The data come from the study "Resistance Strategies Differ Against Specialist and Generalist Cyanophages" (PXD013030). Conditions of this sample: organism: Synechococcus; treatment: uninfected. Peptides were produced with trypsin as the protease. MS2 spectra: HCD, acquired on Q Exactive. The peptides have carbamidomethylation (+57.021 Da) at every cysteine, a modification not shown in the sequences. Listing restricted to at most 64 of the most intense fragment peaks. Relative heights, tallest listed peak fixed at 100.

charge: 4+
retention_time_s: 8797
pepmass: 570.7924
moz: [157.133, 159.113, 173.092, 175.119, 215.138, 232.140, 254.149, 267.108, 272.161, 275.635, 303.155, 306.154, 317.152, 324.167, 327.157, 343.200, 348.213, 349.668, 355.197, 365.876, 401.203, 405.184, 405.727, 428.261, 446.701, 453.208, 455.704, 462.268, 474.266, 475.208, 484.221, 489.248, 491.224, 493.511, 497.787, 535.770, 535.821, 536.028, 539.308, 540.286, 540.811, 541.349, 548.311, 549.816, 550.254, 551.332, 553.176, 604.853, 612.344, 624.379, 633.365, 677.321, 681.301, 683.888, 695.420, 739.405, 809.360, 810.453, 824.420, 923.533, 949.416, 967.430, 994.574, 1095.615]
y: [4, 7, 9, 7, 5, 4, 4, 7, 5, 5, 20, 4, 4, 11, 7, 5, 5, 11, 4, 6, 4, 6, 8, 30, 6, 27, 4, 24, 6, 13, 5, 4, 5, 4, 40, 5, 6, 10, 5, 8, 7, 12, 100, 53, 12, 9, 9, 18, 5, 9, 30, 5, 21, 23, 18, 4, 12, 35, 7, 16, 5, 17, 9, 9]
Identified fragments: nothing assigned
Peptide call: unknown
Measured neutral mass: 2279.140 Da